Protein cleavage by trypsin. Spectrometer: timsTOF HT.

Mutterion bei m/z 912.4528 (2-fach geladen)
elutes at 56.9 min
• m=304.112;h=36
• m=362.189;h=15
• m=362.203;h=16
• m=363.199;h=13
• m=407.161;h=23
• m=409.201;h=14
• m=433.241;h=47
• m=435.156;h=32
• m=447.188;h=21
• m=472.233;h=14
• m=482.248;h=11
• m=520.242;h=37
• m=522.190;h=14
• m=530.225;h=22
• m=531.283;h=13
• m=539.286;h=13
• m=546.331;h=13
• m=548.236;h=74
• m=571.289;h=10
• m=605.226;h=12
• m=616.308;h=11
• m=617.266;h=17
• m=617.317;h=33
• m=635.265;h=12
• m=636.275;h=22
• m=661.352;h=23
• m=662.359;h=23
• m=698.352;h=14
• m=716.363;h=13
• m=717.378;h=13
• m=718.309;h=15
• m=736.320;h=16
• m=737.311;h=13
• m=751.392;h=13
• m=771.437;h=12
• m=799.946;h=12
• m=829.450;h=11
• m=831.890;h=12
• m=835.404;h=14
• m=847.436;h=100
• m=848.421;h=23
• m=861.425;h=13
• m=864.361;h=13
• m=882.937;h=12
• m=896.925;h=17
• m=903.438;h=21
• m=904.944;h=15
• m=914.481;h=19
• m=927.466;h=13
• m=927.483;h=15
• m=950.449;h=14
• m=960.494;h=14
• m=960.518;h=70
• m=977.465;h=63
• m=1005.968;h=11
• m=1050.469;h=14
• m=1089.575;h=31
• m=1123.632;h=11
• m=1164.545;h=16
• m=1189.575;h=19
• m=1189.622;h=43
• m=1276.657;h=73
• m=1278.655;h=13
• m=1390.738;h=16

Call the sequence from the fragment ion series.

The precursor ion at m/z 912.4528 carries charge 2+, so its neutral mass is 1822.891 Da.

Starting from water plus a proton (19.018), the y series reads from the C-terminus:
y? 362.203: +343.185 = a stretch that the mass alone does not identify
y? 433.241: +71.038 = A
y? 546.331: +113.090 = L/I
y? 661.352: +115.021 = D
y? 847.436: +186.084 = W
y? 960.518: +113.082 = L/I
y? 1189.622: +229.104 = a gap (could be Q + T, in either order)
y? 1276.657: +87.035 = S
Between the last y ion and the whole peptide (MH+): 547.24 = a stretch that the mass alone does not identify

b ladder (N-terminus first), start = proton (1.007):
b? 304.112: +303.105 = a stretch that the mass alone does not identify
b? 435.156: +131.044 = M
b? 548.236: +113.080 = L/I
b? 635.265: +87.029 = S
b? 736.320: +101.055 = T
b? 864.361: +128.041 = Q

From these steps alone: [303.105 Da]MLSTQLWDLA[343.185 Da]. L = Leu or Ile.

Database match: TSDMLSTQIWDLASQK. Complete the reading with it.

Gap 303.105 -> TSD (303.107)
Gap 343.185 -> SQK (343.186)
Its calculated mass is 1822.877 Da, and the precursor gives 1822.891.

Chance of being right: 99%
Ion assignments:
mz,ion
847.436,y7
548.236,b5
1276.657,y11
960.518,y8
977.465,b9
433.241,y4
1189.622,y10
520.242,a5
304.112,b3
435.156,b4
661.352,y6
407.161,a4
530.225,b5-H2O
447.188,internal SDML
903.438,p-H2O^2
617.266,b6-H2O
362.203,y3
736.320,b7
718.309,b7-H2O
546.331,y5
864.361,b8
635.265,b6